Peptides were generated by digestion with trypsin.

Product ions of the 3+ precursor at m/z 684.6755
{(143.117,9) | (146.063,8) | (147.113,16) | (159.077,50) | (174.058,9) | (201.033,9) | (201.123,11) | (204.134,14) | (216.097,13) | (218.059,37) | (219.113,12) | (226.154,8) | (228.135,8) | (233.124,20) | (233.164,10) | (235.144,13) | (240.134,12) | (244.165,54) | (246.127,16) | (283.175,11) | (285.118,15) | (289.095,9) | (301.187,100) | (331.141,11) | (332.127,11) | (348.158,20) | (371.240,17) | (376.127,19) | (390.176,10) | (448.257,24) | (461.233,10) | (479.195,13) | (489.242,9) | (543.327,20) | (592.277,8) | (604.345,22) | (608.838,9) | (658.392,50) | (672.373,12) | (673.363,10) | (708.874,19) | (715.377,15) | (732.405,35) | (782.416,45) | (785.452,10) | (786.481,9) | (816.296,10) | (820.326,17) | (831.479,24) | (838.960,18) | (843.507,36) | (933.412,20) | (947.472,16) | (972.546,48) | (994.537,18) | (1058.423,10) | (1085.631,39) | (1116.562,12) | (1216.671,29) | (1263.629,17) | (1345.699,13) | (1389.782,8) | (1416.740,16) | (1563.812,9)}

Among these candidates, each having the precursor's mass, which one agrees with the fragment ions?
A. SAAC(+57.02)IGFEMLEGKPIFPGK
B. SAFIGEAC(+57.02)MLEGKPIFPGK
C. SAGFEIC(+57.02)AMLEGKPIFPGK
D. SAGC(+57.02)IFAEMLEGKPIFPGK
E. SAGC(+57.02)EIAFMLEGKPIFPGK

Option D, SAGC(+57.02)IFAEMLEGKPIFPGK. Totals of matched b and y ions: 16 for A, 14 for B, 15 for C, 23 for D and 17 for E.

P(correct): 0.90
Labelled peaks:
y1: 147.113
b2: 159.077
y2: 204.134
b3: 216.097
internal GC(+57.02): 218.059
internal FA: 219.113
internal KP: 226.154
y3-H2O: 283.175
internal AGC(+57.02): 289.095
y3: 301.187
internal GC(+57.02)I: 331.141
internal AEM: 332.127
b4: 376.127
y4: 448.257
internal FAEM: 479.195
y10^2: 543.327
y11^2: 608.838
y6: 658.392
y12^2: 673.363
y13^2: 708.874
y14^2: 782.416
y7: 786.481
y15^2: 838.960
y8: 843.507
y17^2: 947.472
y9: 972.546
y10: 1085.631
y11: 1216.671
y12: 1345.699
y13: 1416.740
y14: 1563.812